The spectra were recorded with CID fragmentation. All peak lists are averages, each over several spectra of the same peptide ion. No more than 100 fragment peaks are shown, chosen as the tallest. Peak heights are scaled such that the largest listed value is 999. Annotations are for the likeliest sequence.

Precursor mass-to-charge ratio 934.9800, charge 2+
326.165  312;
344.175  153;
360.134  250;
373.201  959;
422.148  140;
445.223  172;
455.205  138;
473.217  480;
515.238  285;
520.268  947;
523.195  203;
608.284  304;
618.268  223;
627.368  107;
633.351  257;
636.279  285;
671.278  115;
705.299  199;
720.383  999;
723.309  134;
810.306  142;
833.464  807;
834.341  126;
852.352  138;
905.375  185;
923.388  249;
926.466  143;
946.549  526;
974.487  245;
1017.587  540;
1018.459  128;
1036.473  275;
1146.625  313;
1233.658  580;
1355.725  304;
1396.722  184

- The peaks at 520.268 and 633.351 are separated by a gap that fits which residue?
  Gap of 113.083 observed, consistent with residue mass 113.084 for leucine or isoleucine (L/I).

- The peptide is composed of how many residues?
  16 amino acid residues.

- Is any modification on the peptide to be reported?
  None.

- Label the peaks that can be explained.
  373.20: y3 +PEK | 520.27: y4 +F | 633.35: y5 +I | 720.38: y6 +S | 833.46: y7 +L | 946.55: y8 +L | 1017.59: y9 +A | 1146.63: y10 +E | 1233.66: y11 +S | 1396.72: y12 +Y | 344.18: b3 +LTE | 473.22: b4 +E | 636.28: b5 +Y | 723.31: b6 +S | 852.35: b7 +E | 923.39: b8 +A | 1036.47: b9 +L | 326.17: b3-H2O | 455.21: b4-H2O | 618.27: b5-H2O | 705.30: b6-H2O | 834.34: b7-H2O | 905.38: b8-H2O | 1018.46: b9-H2O | 445.22: a4 | 608.28: a5 | 360.13: internal-TEE | 422.15: internal-EEY | 523.20: internal-TEEY

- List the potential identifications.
  LTEEYSEALLSIFPEK
How sure: 99%

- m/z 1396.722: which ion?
  The peak at m/z 1396.722 comes from y12, that is, the last 12 residues (YSEALLSIFPEK), charge 1+.

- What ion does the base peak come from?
  You are looking at y6 at m/z 720.383, which corresponds to the last 6 residues (SIFPEK), charge 1+.